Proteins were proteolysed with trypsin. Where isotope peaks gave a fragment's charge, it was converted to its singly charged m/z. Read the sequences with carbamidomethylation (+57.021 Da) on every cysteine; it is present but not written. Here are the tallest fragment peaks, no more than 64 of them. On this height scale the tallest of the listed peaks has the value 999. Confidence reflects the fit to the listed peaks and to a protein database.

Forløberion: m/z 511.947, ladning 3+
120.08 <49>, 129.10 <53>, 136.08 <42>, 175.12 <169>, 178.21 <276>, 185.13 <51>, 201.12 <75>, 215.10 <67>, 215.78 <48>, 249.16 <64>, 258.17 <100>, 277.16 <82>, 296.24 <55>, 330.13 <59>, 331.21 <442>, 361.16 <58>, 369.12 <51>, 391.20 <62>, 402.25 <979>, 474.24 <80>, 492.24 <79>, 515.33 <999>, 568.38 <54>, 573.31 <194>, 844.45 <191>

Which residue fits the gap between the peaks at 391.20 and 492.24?
They sit 101.04 apart, and that matches threonine (T) (residue mass 101.05).

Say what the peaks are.
175.12 y1 +R, 331.21 y3 +GV, 402.25 y4 +A, 515.33 y5 +I, 258.17 y5++, 844.45 y8 +DDV, 277.16 b2 +LY, 391.20 b3 +N, 492.24 b4 +T, 474.24 b4-H2O, 573.31 b5-H2O, 249.16 a2, 185.13 int IA, 201.12 int TV, 215.10 int VD, 330.13 int VDD, 136.08 imm Y

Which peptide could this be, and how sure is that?
LYNTVVDDVIAGVR
Estimated confidence: 99%

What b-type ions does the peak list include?
b2, b3 and b4.

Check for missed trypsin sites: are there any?
No missed cleavages.

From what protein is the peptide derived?
SFRICE_000254 (LOC118273839, A0A2H1W733, Spodoptera frugiperda), residues 11 to 24; it is shared, with other genes numbering 1.